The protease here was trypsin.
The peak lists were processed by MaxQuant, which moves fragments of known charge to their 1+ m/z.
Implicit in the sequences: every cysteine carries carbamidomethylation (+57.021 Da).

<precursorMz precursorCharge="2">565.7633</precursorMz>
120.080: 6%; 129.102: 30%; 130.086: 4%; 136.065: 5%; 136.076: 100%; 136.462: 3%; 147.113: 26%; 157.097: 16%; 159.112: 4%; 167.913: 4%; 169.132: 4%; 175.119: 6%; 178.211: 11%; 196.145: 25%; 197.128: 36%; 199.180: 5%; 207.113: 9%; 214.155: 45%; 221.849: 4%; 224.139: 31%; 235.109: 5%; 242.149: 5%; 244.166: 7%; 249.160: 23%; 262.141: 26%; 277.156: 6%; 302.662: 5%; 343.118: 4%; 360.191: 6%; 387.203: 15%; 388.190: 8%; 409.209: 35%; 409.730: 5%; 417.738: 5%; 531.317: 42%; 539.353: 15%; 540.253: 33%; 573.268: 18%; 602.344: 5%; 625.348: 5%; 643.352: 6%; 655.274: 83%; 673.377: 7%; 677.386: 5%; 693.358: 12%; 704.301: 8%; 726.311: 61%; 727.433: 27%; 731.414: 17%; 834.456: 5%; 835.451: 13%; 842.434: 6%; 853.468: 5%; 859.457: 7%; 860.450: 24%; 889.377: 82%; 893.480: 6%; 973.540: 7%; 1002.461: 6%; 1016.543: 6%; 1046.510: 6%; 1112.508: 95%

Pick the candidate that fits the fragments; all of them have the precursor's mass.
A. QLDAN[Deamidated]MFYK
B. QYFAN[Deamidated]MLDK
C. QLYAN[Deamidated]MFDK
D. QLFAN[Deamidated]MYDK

Answer C: QLYAN[Deamidated]MFDK.

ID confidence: near certain, 99%
Annotated peaks: {"F immonium": 120.080, "y1-H2O": 129.102, "y1-NH3": 130.086, "Y immonium": 136.076, "y1": 147.113, "int YA-CO": 207.113, "a2": 214.155, "b2-H2O": 224.139, "int YA": 235.109, "b2": 242.149, "int LY-CO": 249.160, "y2": 262.141, "int LY": 277.156, "b3-H2O": 387.203, "b3-NH3": 388.190, "y3": 409.209, "y4": 540.253, "b5-H2O": 573.268, "y5": 655.274, "b6-H2O": 704.301, "y6": 726.311, "y7": 889.377, "y8": 1002.461}